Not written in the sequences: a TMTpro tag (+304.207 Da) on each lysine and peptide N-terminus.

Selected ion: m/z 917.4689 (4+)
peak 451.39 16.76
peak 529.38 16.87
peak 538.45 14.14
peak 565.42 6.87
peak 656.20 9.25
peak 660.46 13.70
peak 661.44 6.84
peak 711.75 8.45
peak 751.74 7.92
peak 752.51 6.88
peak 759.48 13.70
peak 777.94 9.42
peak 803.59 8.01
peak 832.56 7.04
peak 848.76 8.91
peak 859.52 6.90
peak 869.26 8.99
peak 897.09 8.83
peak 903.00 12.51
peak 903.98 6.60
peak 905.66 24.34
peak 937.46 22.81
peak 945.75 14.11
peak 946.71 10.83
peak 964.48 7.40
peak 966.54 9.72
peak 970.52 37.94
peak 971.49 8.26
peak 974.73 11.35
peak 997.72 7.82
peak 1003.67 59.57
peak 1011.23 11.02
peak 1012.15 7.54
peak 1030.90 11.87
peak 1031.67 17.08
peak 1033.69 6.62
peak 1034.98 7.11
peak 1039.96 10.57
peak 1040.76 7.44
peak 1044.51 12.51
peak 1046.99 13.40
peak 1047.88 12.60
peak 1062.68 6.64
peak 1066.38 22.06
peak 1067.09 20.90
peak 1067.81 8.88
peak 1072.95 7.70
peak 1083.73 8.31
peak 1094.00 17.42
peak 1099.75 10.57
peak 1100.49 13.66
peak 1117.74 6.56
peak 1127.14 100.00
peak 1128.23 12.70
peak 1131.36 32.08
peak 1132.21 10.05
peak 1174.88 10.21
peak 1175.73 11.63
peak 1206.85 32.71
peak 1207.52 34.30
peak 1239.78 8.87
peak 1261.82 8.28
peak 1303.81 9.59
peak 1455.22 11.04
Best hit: MLSELKDEYDDLAESEQFGVVMGTVPR
Posterior probability: 99%
Other contenders: none
Modified residues: only the fixed ones
Calculated mass: 3665.8454 Da
Error: +0.3 ppm
Bonds covered: 10 of 26
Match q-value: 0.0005
Neutral mass: 3665.846 Da
Residues the ladder does not order: M1-K6, D7-E8, L12-E14, E16-Q17, F18-V20, G23-R27
What each peak is: 529.38 = y5 | 660.46 = y6 +M | 759.48 = y7 +V | 1062.68 = y10 +FGV | 656.20 = b6++ | 777.94 = b8++ +DE | 859.52 = b9++ +Y | 974.73 = b11++ +DD | 1131.36 = b14++ +LAE | 1174.88 = b15++ +S | 1455.22 = b20++ | 661.44 = y6 iso1

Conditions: Organism: Homo sapiens. Trypsin digestion with RapiGest, TMTpro 16plex labelling, C18 SPE, Accucore150 column 180 min gradient, Orbitrap Fusion Lumos, MS3 TMT with real-time search. The proteins underwent trypsin digestion. Instrument: Orbitrap Fusion Lumos, CID. Fragments were measured at unit resolution, so match them within 0.5 m/z.